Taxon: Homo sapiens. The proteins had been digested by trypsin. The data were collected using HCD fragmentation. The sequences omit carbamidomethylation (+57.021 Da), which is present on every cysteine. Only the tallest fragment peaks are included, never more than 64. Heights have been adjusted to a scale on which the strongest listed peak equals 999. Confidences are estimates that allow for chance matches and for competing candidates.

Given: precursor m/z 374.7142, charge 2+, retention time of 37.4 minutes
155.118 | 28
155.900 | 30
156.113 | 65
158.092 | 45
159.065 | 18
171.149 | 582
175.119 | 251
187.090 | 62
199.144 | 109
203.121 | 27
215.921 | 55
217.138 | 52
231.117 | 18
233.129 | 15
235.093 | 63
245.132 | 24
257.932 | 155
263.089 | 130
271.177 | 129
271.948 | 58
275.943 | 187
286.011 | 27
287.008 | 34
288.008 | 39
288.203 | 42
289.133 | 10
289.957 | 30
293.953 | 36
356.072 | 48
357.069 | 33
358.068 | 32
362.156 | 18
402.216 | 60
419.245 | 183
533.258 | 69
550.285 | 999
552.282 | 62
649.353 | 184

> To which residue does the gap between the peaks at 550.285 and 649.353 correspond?
A difference of 99.068 is observed; it matches valine (V), residue mass 99.068.

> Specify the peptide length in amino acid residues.
The peptide is 6 residues long.

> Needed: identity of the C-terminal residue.
It is arginine (R).

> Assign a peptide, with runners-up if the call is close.
VVMMIR
Assignment confidence: firm, 99%

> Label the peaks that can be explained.
y_1 at 175.119 | y_2 at 288.203 | y_3 at 419.245 | y_4 at 550.285 | y_5 at 649.353 | b_2 at 199.144 | y_1-NH3 at 158.092 | y_2-NH3 at 271.177 | y_3-NH3 at 402.216 | y_4-NH3 at 533.258 | a_2 at 171.149 | internal VM-CO at 203.121 | internal MI-CO at 217.138 | internal VM at 231.117 | internal MM-CO at 235.093 | internal MI at 245.132 | internal MM at 263.089 | internal VMM at 362.156

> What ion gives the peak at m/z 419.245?
m/z 419.245 corresponds to y_3, i.e. the last 3 residues (MIR), charge 1+.

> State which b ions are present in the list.
b2.